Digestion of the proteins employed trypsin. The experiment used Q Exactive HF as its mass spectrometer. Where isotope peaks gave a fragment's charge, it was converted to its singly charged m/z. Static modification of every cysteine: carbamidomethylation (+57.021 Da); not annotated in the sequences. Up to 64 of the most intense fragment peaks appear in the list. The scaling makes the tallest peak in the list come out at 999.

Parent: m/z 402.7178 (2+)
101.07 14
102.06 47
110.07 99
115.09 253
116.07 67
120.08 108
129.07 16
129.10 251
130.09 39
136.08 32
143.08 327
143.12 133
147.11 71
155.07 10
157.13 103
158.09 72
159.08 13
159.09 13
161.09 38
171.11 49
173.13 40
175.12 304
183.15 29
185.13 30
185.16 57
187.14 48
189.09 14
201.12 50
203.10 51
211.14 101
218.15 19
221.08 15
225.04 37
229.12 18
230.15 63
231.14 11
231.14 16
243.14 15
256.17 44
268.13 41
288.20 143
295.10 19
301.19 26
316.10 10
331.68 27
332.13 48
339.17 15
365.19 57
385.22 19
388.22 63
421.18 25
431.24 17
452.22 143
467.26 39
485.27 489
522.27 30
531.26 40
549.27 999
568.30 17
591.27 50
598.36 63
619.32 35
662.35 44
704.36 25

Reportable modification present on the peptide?
Yes, list oxidation on M6.

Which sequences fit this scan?
1) AALPSM[Oxidation]AK (confidence 0.99)

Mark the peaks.
115.09 -> a2, 129.10 -> y1-18, 130.09 -> y1-17, 143.08 -> b2, 147.11 -> y1, 157.13 -> internal AL-28, 183.15 -> internal LP-28, 185.13 -> internal AL, 201.12 -> y2-17, 211.14 -> internal LP, 218.15 -> y2, 256.17 -> b3, 301.19 -> y3-64, 331.68 -> y6^2, 332.13 -> internal PSM[Oxidation], 365.19 -> y3, 388.22 -> y4-64, 452.22 -> y4, 485.27 -> y5-64, 531.26 -> y5-18, 549.27 -> y5, 598.36 -> y6-64, 662.35 -> y6

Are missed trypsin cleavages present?
No site was missed.

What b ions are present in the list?
b2 and b3.

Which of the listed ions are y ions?
y1, y2, y3, y4, y5 and y6.